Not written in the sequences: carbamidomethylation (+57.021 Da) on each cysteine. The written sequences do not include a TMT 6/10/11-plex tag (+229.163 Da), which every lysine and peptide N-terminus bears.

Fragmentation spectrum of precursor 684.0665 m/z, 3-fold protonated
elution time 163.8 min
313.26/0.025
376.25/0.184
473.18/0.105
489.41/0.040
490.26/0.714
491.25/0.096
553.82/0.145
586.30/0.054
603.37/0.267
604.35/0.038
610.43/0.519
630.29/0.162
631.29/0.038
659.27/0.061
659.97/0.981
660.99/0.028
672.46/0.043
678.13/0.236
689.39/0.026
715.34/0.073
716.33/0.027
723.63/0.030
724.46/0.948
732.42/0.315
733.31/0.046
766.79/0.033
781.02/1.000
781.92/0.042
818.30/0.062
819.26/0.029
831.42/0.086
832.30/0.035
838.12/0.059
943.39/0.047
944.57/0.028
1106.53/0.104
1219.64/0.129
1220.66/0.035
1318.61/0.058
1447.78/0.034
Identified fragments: {"376.25": "y1", "490.26": "y2", "603.37": "y3", "732.42": "y4", "831.42": "y5", "630.29": "b4", "943.39": "b7", "1106.53": "b8", "553.82": "b8++", "1219.64": "b9", "610.43": "b9++", "1318.61": "b10", "659.97": "b10++", "1447.78": "b11", "724.46": "b11++", "781.02": "b12++", "838.12": "b13++", "586.30": "y3-NH3", "489.41": "a3", "473.18": "y2-NH3 or y6++", "678.13": "precursor-H2O+++", "491.25": "y2 M+1", "604.35": "y3 M+1", "631.29": "b4 M+1", "733.31": "y4 M+1", "832.30": "y5 M+1", "1220.66": "b9 M+1"}
Peptide matches:
1. SSLLPTDYLVEINK - almost certain, 99%
Modifications: only the fixed ones
Monoisotopic mass: 2049.1764 Da
Precursor mass error: +0.6 ppm
Explained intensity: 93%
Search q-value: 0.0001
From protein: Utrophin (UTRN, P46939)
Position in protein: 1865-1878
Stretches of unproven order: S1-L4, P5-D7

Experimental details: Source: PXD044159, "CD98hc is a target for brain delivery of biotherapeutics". The sample under study is from Homo sapiens. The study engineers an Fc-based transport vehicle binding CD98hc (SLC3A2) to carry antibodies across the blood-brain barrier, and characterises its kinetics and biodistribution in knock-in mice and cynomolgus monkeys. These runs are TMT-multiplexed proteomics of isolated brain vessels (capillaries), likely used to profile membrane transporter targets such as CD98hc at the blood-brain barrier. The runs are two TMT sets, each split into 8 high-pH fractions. The peptides come from proteins digested with trypsin. Instrument: Orbitrap Fusion, CID. Low-resolution MS/MS; allow 0.5 m/z on fragment masses.